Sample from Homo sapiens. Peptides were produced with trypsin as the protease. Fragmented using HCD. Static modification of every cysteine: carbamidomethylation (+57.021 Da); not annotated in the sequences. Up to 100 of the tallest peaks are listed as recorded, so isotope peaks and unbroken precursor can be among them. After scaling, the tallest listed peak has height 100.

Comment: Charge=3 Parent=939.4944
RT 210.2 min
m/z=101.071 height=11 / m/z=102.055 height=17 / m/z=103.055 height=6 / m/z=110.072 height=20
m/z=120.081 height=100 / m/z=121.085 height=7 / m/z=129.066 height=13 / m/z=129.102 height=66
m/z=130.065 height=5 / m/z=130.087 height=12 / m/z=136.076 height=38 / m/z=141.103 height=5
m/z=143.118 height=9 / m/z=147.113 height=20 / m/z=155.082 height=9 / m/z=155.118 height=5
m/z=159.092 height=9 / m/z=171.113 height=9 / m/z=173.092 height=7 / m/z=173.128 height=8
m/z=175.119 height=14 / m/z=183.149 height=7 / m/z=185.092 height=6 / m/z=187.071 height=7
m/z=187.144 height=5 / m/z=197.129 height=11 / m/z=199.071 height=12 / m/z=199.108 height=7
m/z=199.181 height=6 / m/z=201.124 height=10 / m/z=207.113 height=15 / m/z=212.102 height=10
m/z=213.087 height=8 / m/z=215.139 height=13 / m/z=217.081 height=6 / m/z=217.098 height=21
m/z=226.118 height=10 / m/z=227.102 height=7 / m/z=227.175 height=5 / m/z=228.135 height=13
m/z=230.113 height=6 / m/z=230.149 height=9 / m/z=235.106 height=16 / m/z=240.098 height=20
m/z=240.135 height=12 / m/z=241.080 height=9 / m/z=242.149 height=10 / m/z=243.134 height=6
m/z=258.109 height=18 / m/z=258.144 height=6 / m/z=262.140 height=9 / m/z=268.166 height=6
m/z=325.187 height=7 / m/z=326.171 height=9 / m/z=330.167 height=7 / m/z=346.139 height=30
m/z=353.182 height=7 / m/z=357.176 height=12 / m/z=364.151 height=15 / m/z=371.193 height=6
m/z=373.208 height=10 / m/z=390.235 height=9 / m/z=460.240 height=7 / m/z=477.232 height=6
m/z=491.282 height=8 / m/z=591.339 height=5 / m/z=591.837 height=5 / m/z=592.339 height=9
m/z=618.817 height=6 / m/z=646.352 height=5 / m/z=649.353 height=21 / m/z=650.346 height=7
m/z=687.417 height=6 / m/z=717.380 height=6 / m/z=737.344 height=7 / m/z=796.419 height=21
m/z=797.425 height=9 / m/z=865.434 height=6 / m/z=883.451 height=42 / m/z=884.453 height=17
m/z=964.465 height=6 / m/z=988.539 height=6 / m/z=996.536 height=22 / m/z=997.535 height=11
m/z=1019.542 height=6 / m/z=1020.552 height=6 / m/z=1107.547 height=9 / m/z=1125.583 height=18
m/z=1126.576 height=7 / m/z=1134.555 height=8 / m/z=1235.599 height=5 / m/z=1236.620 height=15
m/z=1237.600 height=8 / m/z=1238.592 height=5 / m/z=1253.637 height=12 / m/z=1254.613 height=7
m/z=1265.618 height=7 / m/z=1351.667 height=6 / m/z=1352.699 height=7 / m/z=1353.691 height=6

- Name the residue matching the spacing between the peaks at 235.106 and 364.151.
  A residue mass of 129.043, that of glutamate (E), matches the observed gap of 129.045.

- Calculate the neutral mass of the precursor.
  A neutral mass of 2815.461 Da follows from (m/z − 1.00728) × 3.

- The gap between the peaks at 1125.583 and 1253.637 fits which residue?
  The interval measures 128.054 and matches glutamine (Q), residue mass 128.059.

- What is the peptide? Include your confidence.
  - FSELTAEKLGFAGLVQEISFGTTKDK, probability 0.99

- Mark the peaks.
  imm. Q 101.071
imm. E 102.055
imm. F 120.081
imm. F 13C 121.085
int AG 129.066
y1-H2O 129.102
y1-NH3 130.087
int LG-CO 143.118
y1 147.113
int TA-H2O 155.082
int LG 171.113
int TA 173.092
int IS-CO 173.128
int LT-CO 187.144
int LT-H2O 197.129
int SE-H2O 199.071
int IS 201.124
a2 207.113
int LT 215.139
int SE 217.081
b2-H2O 217.098
int VQ 228.135
int QE-CO 230.113
int TK 230.149
b2 235.106
int QE-H2O 240.098
int EK-H2O 240.135
int AGL 242.149
int EL 243.134
int QE 258.109
int EK 258.144
y2 262.140
int SEL 330.167
b3-H2O 346.139
int QEI-H2O 353.182
int VQE 357.176
b3 364.151
int QEI 371.193
y3-NH3 373.208
y3 390.235
b4 477.232
y4 491.282
y11-NH3++ 618.817
y6 649.353
y7 796.419
y7 13C 797.425
y8-H2O 865.434
y8 883.451
y8 13C 884.453
y9 996.536
y9 13C 997.535
b9 1019.542
b9 13C 1020.552
y10 1125.583
y10 13C 1126.576
y11-NH3 1236.620
y11 1253.637
y12 1352.699
y12 13C 1353.691

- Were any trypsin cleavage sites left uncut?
  Cleavage was missed after K8 and K24, for a total of 2.